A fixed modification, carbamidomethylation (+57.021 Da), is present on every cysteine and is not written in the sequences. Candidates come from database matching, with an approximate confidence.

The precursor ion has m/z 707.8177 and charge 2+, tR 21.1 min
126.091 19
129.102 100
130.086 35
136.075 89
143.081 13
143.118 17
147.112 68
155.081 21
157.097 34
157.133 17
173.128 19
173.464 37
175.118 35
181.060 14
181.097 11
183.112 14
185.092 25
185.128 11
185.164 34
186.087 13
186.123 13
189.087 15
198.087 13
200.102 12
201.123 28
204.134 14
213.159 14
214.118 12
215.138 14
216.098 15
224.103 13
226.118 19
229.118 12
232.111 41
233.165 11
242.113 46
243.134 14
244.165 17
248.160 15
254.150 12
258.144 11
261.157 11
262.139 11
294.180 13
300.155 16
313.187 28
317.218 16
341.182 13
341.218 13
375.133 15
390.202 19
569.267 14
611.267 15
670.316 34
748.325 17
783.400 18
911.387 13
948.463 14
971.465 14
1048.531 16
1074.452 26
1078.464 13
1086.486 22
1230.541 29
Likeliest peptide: SPGVYYHSDFDK
Match confidence: 99%
Competing matches: none in contention
Modifications: none | Calculated mass: 1413.6201 Da | Explained intensity: 42% | Precursor neutral mass: 1413.621 Da | Order taken from the database: S1-P2, S8-F10
Assignments:
y1-H2O	129.102
Imm-Y	136.075
y1	147.112
b3	242.113
y1-NH3	130.086
a2	157.097
y10	1230.541
a4	313.187
y8	1074.452
b2	185.092
y6	748.325
y5	611.267
b4	341.182
b3-H2O	224.103
y7	911.387
int. PGV	254.150
a3	214.118
y2	262.139

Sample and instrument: Protein digestion was performed with trypsin. Acquisition: HCD on Orbitrap Fusion.